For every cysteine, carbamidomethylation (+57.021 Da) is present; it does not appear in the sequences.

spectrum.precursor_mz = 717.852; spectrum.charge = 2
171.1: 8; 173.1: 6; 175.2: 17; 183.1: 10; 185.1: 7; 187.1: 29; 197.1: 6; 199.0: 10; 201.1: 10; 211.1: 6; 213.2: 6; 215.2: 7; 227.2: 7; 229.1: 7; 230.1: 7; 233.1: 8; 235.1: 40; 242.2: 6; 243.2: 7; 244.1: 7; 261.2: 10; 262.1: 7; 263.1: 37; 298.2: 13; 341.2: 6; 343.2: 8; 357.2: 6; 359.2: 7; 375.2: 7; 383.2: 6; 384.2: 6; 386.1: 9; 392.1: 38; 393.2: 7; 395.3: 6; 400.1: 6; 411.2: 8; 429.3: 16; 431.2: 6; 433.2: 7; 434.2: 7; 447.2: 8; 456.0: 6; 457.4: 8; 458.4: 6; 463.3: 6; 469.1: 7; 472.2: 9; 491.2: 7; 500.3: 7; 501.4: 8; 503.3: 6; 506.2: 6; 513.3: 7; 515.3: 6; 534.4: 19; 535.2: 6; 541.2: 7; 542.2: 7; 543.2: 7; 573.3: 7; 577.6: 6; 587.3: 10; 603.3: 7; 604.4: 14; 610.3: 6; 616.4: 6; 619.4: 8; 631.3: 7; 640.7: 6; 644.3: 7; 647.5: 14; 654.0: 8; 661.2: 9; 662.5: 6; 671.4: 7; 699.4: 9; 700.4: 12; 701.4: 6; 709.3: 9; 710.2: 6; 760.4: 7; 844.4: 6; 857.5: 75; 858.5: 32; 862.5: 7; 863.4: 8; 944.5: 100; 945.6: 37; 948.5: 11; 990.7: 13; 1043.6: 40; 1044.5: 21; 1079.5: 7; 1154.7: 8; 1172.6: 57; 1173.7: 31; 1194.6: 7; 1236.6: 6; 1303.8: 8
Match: MMEVSPLITEER (confident, 99%)
Formula: C60H103N15O21S2 | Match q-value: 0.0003
Marked peaks: y8 944.5 | y7 857.5 | y10 1172.6 | a2 235.1 | y9 1043.6 | b3 392.1 | b2 263.1 | y8 M+1 945.6 | y7 M+1 858.5 | y10 M+1 1173.7 | y9 M+1 1044.5 | y4 534.4 | y1 175.2 | y7++ 429.3 | y5 647.5 | y10-H2O 1154.7 | y11 1303.8 | b3 M+1 393.2 | y3 433.2 | b4 491.2 | a4 463.3 | y4 M+1 535.2

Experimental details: Recorded for this sample: organism: enrichment culture (Acetobacterium wieringae and Comamonas sp.); material: cells; medium: H2/bicarbonate minimal medium; treatment: isoprene; time: 10 days. Proteolysis: trypsin. Measured on Orbitrap Fusion Lumos (HCD). Fragment m/z values are accurate only to about 0.5.